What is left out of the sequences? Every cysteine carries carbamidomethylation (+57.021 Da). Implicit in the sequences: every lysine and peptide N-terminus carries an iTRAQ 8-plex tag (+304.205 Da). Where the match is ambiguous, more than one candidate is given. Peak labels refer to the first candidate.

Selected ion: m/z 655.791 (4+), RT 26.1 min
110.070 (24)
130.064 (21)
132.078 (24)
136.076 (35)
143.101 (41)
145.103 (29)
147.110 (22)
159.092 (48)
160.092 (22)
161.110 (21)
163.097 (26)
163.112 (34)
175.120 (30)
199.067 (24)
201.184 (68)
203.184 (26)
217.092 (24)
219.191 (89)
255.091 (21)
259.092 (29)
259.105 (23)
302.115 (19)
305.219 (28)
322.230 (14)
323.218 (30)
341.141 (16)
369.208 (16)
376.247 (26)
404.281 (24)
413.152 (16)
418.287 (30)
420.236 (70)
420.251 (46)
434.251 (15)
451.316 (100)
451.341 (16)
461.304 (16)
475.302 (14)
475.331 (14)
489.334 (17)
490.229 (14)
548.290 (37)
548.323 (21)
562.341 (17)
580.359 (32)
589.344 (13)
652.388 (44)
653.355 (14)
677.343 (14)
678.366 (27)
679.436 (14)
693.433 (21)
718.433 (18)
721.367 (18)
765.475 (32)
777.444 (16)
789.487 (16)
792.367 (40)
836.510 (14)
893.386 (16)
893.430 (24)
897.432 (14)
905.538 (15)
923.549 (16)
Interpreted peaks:
159.092: Imm-W
420.236: b1
451.316: y1
548.290: b2
562.341: y2-H2O
580.359: y2
677.343: b3
693.433: y3
777.444: y4-NH3
792.367: b4
893.430: b5
905.538: y5-H2O
923.549: y5
Assignment: DQEDTMEDWDQETLEK - near certain
PTMs: only the fixed ones | Formula: C96[13C]14H170N26[15N]2O43S | Theoretical neutral mass: 2619.2108 Da | Bond coverage: 9 of 15 | Source protein: C3H1-type domain-containing protein (Ahy_A06g025934, A0A444YNC3) | Taxon: Arachis hypogaea

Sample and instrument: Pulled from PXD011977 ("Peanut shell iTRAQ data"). The sample is from Arachis hypogaea. Sample details: run type: fraction series; material: shell; extract: high-pH reversed-phase peptide fraction; itraq channels: mixed treatment conditions. Protease: trypsin. Instrument of acquisition: TripleTOF 5600.